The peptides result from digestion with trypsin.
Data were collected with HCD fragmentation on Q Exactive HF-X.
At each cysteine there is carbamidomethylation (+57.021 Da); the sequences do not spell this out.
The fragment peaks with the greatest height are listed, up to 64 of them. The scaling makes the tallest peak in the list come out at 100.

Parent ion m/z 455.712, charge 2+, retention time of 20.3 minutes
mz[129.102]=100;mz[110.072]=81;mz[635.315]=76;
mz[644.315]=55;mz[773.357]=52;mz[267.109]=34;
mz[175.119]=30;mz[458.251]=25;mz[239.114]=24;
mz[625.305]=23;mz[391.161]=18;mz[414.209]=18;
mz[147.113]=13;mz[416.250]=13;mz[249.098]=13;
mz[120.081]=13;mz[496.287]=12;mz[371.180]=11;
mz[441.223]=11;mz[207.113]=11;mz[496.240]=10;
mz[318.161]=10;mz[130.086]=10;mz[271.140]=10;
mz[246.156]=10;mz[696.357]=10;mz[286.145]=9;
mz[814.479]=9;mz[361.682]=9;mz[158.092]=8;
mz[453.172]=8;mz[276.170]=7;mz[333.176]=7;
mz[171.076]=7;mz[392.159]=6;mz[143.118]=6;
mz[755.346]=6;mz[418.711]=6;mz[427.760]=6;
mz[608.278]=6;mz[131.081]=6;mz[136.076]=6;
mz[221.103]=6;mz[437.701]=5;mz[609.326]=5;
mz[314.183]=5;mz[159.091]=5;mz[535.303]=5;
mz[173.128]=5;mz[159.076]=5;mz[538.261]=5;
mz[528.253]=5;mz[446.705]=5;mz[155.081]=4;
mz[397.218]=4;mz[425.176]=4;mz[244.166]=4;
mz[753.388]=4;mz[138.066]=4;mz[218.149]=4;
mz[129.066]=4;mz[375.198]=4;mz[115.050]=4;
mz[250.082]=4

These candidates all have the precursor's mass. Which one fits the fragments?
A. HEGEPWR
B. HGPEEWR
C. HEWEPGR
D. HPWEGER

HEGEPWR, candidate A. Matching the b and y ions to the spectrum gives 6 for A, 2 for B, 4 for C and 2 for D.

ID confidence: almost certain, 98%
Annotation:
- y1+, 175.119
- y3+, 458.251
- y5+, 644.315
- y6+, 773.357
- b2+, 267.109
- b4+, 453.172
- y1-NH3+, 158.092
- y3-NH3+, 441.223
- y6-H2O+, 755.346
- b2-H2O+, 249.098
- a2+, 239.114
- a4+, 425.176
- prec-H2O++, 446.705
- Imm-H, 110.072
- Imm-W, 159.091